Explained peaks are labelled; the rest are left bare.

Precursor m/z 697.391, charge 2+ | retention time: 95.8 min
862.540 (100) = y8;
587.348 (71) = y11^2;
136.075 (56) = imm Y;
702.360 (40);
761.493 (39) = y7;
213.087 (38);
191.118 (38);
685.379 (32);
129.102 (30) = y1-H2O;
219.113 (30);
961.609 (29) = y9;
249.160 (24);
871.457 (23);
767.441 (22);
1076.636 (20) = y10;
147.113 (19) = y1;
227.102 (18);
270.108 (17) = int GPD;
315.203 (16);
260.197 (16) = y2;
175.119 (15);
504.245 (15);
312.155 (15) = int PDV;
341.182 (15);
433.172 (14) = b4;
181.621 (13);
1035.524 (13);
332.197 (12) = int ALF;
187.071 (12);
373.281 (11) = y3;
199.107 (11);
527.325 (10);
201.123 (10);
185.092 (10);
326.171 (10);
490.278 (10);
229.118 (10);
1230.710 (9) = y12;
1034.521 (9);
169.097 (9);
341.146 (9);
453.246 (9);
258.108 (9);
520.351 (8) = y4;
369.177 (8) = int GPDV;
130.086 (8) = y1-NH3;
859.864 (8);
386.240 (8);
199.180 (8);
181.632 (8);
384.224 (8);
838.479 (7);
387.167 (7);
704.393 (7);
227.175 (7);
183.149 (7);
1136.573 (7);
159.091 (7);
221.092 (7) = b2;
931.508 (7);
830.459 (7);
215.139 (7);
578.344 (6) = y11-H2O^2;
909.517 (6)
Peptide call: YGPDVTGALFILK
Est. probability: 0.99
Next best: n/a
Modifications: none
Formula: C67H104N14O18
Calculated mass: 1392.7653 Da
Intensity explained: 46%
Stretches of unproven order: G7-L9

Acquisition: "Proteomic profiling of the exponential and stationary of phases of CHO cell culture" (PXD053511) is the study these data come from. The sample was prepared from Cricetulus griseus. The sample: strain: CHO-K1GS (non-antibody producing); material: cell pellet; medium: CD FortiCHO with 4 mM L-glutamine; treatment: cycloheximide before harvest; dose: 100 µg/ml for 5 min; time: 96 h (exponential phase). Proteins were proteolysed with trypsin. The mass spectrometer used was Orbitrap Eclipse, with HCD as the fragmentation method.